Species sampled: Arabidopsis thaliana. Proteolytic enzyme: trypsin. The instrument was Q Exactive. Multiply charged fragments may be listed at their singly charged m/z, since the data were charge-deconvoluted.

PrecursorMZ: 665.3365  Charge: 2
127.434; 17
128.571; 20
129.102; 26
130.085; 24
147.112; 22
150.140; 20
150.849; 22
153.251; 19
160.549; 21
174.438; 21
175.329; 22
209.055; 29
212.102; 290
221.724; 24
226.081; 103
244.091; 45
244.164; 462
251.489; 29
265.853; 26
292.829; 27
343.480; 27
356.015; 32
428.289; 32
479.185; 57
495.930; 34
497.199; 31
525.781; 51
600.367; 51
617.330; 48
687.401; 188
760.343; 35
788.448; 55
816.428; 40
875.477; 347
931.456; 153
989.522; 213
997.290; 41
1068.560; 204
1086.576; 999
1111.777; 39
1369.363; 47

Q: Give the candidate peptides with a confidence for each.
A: ENPNSTSATALPK
Probability correct: 0.99
Not ruled out: none in contention

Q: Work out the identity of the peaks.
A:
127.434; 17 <none>
128.571; 20 <none>
129.102; 26 <y1-H2O>
130.085; 24 <y1-NH3>
147.112; 22 <y1>
150.140; 20 <none>
150.849; 22 <none>
153.251; 19 <none>
160.549; 21 <none>
174.438; 21 <none>
175.329; 22 <none>
209.055; 29 <none>
212.102; 290 <int NP>
221.724; 24 <none>
226.081; 103 <b2-H2O>
244.091; 45 <b2>
244.164; 462 <y2>
251.489; 29 <none>
265.853; 26 <none>
292.829; 27 <none>
343.480; 27 <none>
356.015; 32 <none>
428.289; 32 <y4>
479.185; 57 <none>
495.930; 34 <none>
497.199; 31 <none>
525.781; 51 <none>
600.367; 51 <y6>
617.330; 48 <none>
687.401; 188 <y7>
760.343; 35 <none>
788.448; 55 <y8>
816.428; 40 <none>
875.477; 347 <y9>
931.456; 153 <none>
989.522; 213 <y10>
997.290; 41 <none>
1068.560; 204 <y11-H2O>
1086.576; 999 <y11>
1111.777; 39 <none>
1369.363; 47 <none>

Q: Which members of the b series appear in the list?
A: b2.

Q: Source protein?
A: Armadillo repeat only 2 (ARO2, Q9FKW5), residues 312 to 324; the same sequence is also encoded elsewhere (other genes: 2).